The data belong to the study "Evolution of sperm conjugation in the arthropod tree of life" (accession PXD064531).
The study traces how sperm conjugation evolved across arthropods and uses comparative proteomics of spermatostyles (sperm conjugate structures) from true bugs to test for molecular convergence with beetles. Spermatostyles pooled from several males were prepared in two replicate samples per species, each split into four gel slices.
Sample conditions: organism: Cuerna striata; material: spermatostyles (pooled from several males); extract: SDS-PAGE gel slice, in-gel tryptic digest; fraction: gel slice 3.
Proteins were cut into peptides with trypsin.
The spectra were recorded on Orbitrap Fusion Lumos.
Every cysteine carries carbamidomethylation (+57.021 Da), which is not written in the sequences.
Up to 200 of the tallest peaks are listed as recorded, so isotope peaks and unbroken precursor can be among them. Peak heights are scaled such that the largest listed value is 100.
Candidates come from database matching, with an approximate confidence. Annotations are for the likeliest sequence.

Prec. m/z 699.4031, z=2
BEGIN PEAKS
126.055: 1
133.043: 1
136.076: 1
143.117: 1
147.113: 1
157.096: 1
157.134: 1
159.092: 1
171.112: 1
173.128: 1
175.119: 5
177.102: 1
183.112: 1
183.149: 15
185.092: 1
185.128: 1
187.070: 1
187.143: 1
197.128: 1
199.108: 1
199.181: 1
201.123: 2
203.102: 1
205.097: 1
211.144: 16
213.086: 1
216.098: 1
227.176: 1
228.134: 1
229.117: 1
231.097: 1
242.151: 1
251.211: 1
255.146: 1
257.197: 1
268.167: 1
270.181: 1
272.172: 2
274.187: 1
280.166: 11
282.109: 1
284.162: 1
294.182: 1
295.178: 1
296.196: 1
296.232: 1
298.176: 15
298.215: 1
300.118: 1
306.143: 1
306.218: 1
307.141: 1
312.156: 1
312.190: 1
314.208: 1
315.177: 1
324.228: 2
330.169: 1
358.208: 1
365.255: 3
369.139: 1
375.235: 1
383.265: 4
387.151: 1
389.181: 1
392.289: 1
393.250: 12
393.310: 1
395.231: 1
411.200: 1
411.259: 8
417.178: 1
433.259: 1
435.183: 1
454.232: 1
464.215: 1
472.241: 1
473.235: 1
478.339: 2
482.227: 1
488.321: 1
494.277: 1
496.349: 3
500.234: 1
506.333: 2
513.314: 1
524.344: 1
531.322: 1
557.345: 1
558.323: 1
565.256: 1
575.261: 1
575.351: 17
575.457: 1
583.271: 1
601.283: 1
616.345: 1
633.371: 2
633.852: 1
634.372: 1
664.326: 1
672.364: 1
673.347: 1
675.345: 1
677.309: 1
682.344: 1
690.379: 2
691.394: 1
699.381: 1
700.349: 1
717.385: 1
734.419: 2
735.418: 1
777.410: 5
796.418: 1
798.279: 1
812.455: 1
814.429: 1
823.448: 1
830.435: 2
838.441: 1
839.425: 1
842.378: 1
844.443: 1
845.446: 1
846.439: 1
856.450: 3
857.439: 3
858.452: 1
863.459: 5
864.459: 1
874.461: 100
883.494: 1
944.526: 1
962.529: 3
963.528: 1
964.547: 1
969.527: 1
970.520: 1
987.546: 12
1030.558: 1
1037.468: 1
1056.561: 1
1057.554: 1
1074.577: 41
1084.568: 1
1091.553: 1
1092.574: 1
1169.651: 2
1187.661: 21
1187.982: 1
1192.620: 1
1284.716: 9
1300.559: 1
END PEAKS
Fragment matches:
y1 175.119
y2 274.187
y3 375.235
y4 488.321
y5 575.351
y6 690.379
y7 777.410
y8 874.461
y9 987.546
y9++ 494.277
y10 1074.577
y11 1187.661
y12 1284.716
b2 211.144
b3 324.228
b4 411.259
b5 524.344
b8 823.448
y3-NH3 358.208
y5-H2O 557.345
y5-NH3 558.323
y6-H2O 672.364
y6-NH3 673.347
y8-H2O 856.450
y8-NH3 857.439
y9-H2O 969.527
y10-H2O 1056.561
y11-H2O 1169.651
y12-H2O++ 633.852
b3-H2O 306.218
b4-H2O 393.250
b5-H2O 506.333
a2 183.149
a3 296.232
a4 383.265
a5 496.349
int(PS-CO) 157.096
int(LS-CO) 173.128
int(LS-H2O) 183.112
int(PS) 185.092
int(LS) 201.123
int(PLS-H2O) 280.166
int(PSD-H2O) 282.109
int(LSL-H2O) 296.196
int(PLS) 298.176
int(PSD) 300.118
int(LSL) 314.208
int(PSDS) 387.151
int(PSDSL) 500.234
int(PSDSLT) 601.283
Interpretation: IPLSLPSDSLTVR (near certain)
Mods: none; Calculated mass: 1396.7926 Da; Share of listed intensity explained: 83%; Bonds covered: 12 of 12; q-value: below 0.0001; Residues whose order the peaks leave open: none